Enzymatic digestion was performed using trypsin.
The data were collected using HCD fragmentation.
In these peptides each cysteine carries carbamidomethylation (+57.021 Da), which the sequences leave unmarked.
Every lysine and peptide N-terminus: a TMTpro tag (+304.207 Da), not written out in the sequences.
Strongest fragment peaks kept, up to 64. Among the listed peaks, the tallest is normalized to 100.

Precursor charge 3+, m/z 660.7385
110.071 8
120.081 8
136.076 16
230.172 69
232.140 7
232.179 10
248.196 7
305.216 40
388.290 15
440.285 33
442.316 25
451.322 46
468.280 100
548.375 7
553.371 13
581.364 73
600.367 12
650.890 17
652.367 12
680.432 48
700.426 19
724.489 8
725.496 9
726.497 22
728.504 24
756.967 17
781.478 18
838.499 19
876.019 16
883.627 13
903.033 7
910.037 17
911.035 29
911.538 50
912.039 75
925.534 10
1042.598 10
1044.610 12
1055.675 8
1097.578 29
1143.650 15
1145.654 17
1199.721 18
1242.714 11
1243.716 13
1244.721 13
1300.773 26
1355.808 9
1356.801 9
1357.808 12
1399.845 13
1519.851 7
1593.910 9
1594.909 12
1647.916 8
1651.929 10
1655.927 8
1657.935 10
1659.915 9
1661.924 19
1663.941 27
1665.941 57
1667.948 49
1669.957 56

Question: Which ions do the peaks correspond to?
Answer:
- y1, 451.322
- y2, 883.627
- y2^2, 442.316
- y4, 1055.675
- y6, 1199.721
- y6^2, 600.367
- y7, 1300.773
- y7^2, 650.890
- y8, 1399.845
- y8^2, 700.426
- y9^2, 756.967
- b1, 468.280
- b2, 581.364
- b3, 680.432
- b4, 781.478
- b5, 838.499
- b6, 925.534
- b8, 1097.578
- a1, 440.285
- a2, 553.371
- imm. Y, 136.076
- cleaved tag, 305.216

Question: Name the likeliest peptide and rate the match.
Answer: YIVTGSGDKK [0.99]

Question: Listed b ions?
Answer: b1, b2, b3, b4, b5, b6 and b8.